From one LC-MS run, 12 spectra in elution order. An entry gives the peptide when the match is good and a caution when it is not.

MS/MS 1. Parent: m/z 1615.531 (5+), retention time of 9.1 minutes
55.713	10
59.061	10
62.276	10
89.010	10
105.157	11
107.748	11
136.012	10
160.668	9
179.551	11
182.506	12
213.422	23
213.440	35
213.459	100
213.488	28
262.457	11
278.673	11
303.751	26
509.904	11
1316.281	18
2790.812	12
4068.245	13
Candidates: not identified
Measured neutral mass: 8072.619 Da

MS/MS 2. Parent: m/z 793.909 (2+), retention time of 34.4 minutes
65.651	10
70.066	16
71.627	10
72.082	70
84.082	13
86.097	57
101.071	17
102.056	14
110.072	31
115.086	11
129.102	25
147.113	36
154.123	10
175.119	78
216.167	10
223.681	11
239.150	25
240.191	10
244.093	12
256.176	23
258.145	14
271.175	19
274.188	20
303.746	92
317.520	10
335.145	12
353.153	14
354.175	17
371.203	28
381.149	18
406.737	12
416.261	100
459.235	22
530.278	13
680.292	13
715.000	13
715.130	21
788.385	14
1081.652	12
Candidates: {"VRDLTVDQEDQIR": "likely"}
Measured neutral mass: 1585.803 Da
Fragment ions:
immonium V 72.082
immonium L/I 86.097
immonium Q 101.071
immonium E 102.056
y1 175.119
b2-NH3 239.150
int(DQ) 244.093
b2 256.176
y2-NH3 271.175
b3-NH3 354.175
b3 371.203
y3 416.261
y6 788.385

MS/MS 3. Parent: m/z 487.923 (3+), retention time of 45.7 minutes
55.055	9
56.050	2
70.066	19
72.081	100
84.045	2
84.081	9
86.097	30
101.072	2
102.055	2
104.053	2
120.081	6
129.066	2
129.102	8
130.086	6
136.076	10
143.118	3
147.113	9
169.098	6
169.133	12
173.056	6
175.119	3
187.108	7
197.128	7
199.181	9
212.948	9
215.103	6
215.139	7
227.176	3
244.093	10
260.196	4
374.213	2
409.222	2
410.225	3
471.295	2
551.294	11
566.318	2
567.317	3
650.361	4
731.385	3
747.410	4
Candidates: unassigned
Measured neutral mass: 1460.747 Da

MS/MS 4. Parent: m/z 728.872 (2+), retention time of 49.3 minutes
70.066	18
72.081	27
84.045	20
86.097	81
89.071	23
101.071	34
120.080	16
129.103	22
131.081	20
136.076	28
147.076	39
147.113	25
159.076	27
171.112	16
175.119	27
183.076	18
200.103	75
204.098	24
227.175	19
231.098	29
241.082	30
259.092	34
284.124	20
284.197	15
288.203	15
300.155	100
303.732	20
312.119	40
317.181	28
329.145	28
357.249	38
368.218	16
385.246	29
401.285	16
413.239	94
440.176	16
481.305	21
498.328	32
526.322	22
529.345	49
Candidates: not identified
Measured neutral mass: 1455.729 Da

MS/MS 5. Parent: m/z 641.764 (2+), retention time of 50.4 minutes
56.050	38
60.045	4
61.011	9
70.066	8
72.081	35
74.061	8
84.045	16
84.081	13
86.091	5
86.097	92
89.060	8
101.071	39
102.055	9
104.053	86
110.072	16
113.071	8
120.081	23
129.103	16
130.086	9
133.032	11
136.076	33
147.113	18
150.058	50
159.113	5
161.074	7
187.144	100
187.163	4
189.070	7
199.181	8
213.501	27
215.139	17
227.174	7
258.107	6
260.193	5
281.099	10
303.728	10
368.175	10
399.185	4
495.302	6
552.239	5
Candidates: not identified
Measured neutral mass: 1281.513 Da

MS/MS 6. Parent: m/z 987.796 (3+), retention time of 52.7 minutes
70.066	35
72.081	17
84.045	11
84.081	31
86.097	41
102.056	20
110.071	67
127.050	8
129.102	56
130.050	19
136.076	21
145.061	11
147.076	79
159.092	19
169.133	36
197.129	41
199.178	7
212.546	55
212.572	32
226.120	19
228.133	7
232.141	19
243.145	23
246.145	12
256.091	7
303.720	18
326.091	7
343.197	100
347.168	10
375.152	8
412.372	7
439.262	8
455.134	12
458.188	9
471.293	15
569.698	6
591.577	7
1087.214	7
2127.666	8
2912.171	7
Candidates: {"GSETTGVKDEVSHWDDVEEYLNKPVQ": "toss-up"}
Measured neutral mass: 2960.366 Da
Fragment ions:
immonium P 70.066
immonium V 72.081
immonium E-H2O 84.045
immonium K-NH3 84.081
immonium L/I 86.097
immonium E 102.056
immonium H 110.071
b2-H2O 127.050
y1-NH3 130.050
immonium Y 136.076
b2 145.061
y1 147.076
immonium W 159.092
int(PV-CO) 169.133
int(PV) 197.129
y2-H2O 228.133
int(NK) 243.145
y2 246.145
b3-H2O 256.091
y3 343.197
b4 375.152
b5-H2O 458.188
y4 471.293

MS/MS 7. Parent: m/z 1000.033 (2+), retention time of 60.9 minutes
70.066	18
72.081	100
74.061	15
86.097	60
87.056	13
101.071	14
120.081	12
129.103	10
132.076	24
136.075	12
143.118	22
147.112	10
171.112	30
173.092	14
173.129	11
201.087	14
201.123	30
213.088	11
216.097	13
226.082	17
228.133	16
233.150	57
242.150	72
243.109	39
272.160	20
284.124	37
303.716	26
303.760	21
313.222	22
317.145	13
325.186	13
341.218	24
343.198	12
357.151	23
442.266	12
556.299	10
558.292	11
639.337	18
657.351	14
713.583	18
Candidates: no reliable match
Measured neutral mass: 1998.051 Da

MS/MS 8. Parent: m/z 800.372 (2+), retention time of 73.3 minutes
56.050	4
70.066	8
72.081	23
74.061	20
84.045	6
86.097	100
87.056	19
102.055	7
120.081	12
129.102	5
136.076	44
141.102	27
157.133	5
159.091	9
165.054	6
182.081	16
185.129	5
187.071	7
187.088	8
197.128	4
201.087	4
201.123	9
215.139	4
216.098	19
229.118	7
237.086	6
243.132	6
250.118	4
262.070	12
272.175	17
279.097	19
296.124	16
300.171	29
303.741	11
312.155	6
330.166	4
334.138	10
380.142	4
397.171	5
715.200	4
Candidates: none found
Measured neutral mass: 1598.729 Da

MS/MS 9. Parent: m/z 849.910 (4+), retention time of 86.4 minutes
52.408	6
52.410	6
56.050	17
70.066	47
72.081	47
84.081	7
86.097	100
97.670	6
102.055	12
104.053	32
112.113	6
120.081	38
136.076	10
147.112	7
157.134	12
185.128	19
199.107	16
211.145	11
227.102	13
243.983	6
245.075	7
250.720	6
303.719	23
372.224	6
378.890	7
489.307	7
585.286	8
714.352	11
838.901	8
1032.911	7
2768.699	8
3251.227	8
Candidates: not identified
Measured neutral mass: 3395.611 Da

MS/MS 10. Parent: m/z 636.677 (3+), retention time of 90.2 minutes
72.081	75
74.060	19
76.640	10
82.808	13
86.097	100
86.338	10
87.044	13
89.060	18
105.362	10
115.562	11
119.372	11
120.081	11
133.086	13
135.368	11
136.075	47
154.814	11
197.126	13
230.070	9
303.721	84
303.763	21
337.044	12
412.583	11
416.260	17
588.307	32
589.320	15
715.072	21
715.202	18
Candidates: no peptide assigned
Measured neutral mass: 1907.009 Da

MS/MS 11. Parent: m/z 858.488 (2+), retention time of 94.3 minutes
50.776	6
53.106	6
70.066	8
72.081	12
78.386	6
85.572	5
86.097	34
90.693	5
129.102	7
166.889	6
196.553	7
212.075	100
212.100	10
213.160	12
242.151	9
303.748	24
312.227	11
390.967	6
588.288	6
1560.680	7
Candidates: no confident match
Measured neutral mass: 1714.961 Da

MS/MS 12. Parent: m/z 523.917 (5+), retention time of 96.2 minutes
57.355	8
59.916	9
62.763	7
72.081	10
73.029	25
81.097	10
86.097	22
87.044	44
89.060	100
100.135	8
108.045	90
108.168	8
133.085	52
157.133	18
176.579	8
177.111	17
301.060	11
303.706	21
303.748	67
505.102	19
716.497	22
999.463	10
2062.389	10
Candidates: no reliable match
Measured neutral mass: 2614.549 Da

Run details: Species: Fructobacillus tropaeoli. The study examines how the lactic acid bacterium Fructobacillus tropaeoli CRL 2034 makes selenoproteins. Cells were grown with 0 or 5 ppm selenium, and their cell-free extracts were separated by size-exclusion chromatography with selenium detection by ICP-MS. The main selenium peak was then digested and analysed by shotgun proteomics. Proteolytic enzyme: trypsin. Fragmentation by HCD; spectra measured on Q Exactive HF.